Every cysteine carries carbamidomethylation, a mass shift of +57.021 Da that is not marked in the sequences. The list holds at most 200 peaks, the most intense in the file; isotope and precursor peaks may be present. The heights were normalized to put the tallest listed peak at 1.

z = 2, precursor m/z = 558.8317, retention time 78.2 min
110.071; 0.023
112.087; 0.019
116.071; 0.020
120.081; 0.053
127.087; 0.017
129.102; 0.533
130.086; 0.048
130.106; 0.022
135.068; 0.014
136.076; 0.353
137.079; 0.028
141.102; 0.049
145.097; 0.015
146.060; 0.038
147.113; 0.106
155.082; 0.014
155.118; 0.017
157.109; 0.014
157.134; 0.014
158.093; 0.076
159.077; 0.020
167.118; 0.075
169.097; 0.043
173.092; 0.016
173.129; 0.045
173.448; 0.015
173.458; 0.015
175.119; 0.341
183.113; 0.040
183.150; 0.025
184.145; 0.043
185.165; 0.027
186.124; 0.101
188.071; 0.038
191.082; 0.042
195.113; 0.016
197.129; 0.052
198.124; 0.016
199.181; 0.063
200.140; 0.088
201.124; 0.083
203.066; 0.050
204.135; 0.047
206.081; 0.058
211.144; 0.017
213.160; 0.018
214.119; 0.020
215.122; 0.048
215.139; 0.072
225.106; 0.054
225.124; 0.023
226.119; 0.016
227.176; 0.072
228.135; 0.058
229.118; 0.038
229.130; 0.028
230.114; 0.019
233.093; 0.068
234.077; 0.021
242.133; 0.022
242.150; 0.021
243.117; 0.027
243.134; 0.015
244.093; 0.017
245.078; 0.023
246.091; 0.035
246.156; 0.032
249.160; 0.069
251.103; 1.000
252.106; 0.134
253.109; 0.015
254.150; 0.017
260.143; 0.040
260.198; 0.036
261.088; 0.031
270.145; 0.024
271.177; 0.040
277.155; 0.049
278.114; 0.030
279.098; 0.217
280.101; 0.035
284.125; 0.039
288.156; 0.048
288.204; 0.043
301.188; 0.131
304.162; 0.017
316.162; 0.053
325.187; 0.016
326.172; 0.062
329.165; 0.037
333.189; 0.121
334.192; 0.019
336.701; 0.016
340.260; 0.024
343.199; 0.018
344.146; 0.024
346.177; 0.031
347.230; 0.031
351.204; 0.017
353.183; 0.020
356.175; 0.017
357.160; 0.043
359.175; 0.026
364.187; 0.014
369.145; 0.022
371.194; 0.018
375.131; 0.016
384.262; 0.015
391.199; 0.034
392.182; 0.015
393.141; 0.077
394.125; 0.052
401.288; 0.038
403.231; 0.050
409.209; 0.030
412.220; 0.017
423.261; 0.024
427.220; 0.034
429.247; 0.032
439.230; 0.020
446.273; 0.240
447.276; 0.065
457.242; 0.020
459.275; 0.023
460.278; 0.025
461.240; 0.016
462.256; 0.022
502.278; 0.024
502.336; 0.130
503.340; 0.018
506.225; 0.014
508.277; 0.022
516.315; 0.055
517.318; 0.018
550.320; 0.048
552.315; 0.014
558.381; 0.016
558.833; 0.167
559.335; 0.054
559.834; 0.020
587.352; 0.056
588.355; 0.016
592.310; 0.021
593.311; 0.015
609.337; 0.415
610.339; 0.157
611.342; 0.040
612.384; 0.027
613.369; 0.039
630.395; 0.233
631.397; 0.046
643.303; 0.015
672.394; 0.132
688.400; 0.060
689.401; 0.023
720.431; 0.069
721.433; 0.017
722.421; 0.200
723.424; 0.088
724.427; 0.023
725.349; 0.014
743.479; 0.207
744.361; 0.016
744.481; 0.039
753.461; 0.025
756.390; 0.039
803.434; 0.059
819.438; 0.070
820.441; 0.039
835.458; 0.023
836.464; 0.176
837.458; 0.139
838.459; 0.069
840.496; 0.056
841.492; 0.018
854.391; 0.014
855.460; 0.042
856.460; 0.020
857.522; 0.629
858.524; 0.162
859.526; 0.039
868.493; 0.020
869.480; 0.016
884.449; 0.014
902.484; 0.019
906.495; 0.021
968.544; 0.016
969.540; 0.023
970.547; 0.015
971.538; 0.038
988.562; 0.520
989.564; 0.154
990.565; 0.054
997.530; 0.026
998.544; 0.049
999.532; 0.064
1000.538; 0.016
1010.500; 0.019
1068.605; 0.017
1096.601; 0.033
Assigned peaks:
175.119  y1+ +R
288.204  y2+ +L
401.288  y3+ +L
502.336  y4+ +T
630.395  y5+ +Q
743.479  y6+ +L
857.522  y7+ +N
988.562  y8+ +M
260.143  b2+ +KM
157.109  y1-H2O+
158.093  y1-NH3+
271.177  y2-NH3+
384.262  y3-NH3+
612.384  y5-H2O+
613.369  y5-NH3+
840.496  y7-NH3+
971.538  y8-NH3+
242.133  b2-H2O+
243.117  b2-NH3+
356.175  b3-H2O+
357.160  b3-NH3+
550.320  precursor-NH3++
558.833  precursor++
325.187  internal LQT-H2O
343.199  internal LQT
359.175  internal MNL
457.242  internal NLQT
112.087  Imm-R-NH3
503.340  y4+ M+1
559.335  precursor++ M+1
559.834  precursor++ M+2
631.397  y5+ M+1
744.481  y6+ M+1
841.492  y7-NH3+ M+1
858.524  y7+ M+1
859.526  y7+ M+2
989.564  y8+ M+1
990.565  y8+ M+2
Candidate: KMNLQTLLR
Reliability: 0.99
Modifications: none
Molecular formula: C48H89N15O13S
Mass error: +0.3 ppm
Intensity explained: 28%
Bonds covered: 8 of 8
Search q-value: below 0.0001
Source protein: DAK2 domain fusion protein YloV (degV, D5REZ9)
Position in protein: 443-451
Protein's organism: Fusobacterium nucleatum
Measured neutral mass: 1115.649 Da
Likely interfering peptide: DYNLYLSAR, 2+, precursor 557.78. Ions: y2+ 246.156, b2+ 279.098, y3+ 333.189, b3+ 393.141, y4+ 446.273, b4+ 506.225, y5+ 609.337, y6+ 722.421, y7+ 836.464, y8+ 999.532

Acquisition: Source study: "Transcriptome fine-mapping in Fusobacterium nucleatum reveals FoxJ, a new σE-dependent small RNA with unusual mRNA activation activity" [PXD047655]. Sample organism: Fusobacterium nucleatum subsp. nucleatum ATCC 23726. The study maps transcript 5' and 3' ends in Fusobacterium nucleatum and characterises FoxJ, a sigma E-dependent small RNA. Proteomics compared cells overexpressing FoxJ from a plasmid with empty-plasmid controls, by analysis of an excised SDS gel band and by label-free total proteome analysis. The sample: strain: ATCC 23726; material: cells; genome: NZ_CP028109.1. The proteins underwent trypsin digestion. MS instrument: Orbitrap Fusion | fragmentation: HCD.